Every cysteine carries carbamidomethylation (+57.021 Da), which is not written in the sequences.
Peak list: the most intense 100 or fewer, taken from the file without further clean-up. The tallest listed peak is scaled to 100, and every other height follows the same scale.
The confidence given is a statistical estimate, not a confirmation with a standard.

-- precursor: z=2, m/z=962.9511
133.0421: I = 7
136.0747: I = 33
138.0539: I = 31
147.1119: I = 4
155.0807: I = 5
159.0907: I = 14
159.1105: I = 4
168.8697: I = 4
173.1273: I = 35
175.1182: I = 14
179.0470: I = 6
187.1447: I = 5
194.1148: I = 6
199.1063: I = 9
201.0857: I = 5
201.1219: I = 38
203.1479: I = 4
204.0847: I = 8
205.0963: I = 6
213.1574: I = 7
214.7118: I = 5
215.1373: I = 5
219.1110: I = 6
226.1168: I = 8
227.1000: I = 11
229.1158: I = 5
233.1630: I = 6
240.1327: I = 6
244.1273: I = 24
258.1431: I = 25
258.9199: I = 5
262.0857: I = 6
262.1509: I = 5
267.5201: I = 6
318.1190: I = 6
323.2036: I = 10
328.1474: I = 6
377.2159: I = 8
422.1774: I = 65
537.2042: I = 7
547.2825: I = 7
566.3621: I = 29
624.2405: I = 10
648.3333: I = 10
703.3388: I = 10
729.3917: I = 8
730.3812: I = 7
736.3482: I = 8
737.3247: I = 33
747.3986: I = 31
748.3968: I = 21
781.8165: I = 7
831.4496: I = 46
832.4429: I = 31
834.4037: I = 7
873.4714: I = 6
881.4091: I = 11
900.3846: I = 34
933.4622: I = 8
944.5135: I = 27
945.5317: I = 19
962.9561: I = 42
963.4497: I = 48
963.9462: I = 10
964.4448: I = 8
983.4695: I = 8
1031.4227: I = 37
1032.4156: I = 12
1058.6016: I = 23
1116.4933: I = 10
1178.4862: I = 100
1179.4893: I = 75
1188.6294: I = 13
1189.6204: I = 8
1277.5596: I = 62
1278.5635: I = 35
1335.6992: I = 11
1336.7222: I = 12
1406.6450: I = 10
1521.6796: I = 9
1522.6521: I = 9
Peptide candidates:
- SLGFDKVFMYLSDSRC | 0.99
Modifications: only the fixed ones; Elemental formula: C85H129N21O26S2; Calculated monoisotopic mass: 1923.8859 Da; Explained intensity: 53%; Backbone bonds with an ion: 12 of 15; Source protein: Uromodulin (UMOD, P07911); Position in protein: 351-366
Assignments:
1178.4862: y9
1179.4893: y9 isotope
422.1774: y3
1277.5596: y10
201.1219: b2
1031.4227: y8
173.1273: a2
1278.5635: y10 isotope
900.3846: y7
737.3247: y6
136.0747: Imm-Y
747.3986: b7
258.1431: b3
244.1273: int DK
748.3968: b7 isotope
624.2405: y5
648.3333: b6
703.3388: y11^2
729.3917: b7-18
537.2042: y4
730.3812: b7-17
133.0421: Imm-C(cam)
179.0470: y1
205.0963: int GF
240.1327: b3-18
318.1190: y2-17

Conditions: Taxonomy: Homo sapiens. Fragmented using HCD.